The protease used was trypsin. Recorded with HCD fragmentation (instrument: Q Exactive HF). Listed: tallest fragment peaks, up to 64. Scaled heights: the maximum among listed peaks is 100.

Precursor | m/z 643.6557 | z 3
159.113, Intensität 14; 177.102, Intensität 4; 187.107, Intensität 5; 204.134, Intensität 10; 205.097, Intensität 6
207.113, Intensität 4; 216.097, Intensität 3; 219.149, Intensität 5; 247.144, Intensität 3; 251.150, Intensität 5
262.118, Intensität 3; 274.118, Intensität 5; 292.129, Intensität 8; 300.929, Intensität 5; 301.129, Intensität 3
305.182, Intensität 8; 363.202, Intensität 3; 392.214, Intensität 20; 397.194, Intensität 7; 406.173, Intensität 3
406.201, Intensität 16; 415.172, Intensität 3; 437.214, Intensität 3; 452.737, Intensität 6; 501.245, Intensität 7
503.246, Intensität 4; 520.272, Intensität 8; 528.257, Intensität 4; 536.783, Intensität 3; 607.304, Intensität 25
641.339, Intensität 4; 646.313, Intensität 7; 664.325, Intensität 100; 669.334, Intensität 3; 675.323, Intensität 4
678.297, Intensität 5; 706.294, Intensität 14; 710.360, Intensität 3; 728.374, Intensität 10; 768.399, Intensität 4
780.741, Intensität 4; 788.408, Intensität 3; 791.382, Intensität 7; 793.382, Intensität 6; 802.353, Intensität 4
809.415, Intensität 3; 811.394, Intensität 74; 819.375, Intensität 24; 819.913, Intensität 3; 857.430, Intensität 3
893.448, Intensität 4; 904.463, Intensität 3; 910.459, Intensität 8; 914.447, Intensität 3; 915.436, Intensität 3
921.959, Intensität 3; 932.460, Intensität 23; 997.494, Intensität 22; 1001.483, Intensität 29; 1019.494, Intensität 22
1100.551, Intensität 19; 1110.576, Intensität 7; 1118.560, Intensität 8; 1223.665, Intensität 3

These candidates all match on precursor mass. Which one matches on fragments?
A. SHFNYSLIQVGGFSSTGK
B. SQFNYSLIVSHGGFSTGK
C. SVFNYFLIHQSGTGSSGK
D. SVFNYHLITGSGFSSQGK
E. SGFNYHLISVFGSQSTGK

E fits best. The number of matched b and y ions is 3 for A, 5 for B, 3 for C, 3 for D and 19 for E.

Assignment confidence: confident
Ions assigned:
int. GF-CO 177.102
y2-NH3 187.107
y2 204.134
int. GF 205.097
int. SQ 216.097
int. VF-CO 219.149
int. VF 247.144
int. HL 251.150
int. FN 262.118
b3-H2O 274.118
b3 292.129
int. YH 301.129
y3 305.182
y4 392.214
y8-H2O++ 397.194
b4 406.173
y8++ 406.201
int. NYH 415.172
b9-H2O++ 501.245
y5-NH3 503.246
y5 520.272
int. NYHL 528.257
y6 607.304
y7-H2O 646.313
y7 664.325
a6 678.297
b6 706.294
a7 791.382
y8-H2O 793.382
b7-NH3 802.353
y8 811.394
b7 819.375
a8 904.463
y9 910.459
b8-H2O 914.447
b8-NH3 915.436
b8 932.460
y10 997.494
b9-H2O 1001.483
b9 1019.494
b10-H2O 1100.551
y11 1110.576
b10 1118.560
y12 1223.665